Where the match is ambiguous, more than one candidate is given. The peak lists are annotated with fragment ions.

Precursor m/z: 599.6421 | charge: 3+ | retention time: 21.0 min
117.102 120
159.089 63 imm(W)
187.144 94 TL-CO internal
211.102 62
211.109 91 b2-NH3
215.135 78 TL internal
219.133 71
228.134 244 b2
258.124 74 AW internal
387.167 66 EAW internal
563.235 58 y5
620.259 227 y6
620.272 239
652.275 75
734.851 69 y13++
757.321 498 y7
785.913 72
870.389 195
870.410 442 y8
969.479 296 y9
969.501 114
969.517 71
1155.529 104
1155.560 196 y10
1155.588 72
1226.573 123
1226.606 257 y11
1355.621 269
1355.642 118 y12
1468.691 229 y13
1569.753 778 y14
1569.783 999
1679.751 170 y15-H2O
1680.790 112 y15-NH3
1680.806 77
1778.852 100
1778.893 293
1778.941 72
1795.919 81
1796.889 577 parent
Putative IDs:
  VQTLEAWVIHGGREDS, 99%
PTMs: none; Error: +10.7 ppm; Share of listed intensity explained: 60%; Bond coverage: 10 of 15; Species: Homo sapiens; Measured neutral mass: 1795.904 Da; Order not shown by the fragments: V1-Q2, G12-S16

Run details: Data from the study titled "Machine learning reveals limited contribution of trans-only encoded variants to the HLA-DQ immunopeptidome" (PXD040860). The sample was sourced from Homo sapiens. The experiment did not involve protease digestion of the sample. Acquired on TripleTOF 5600.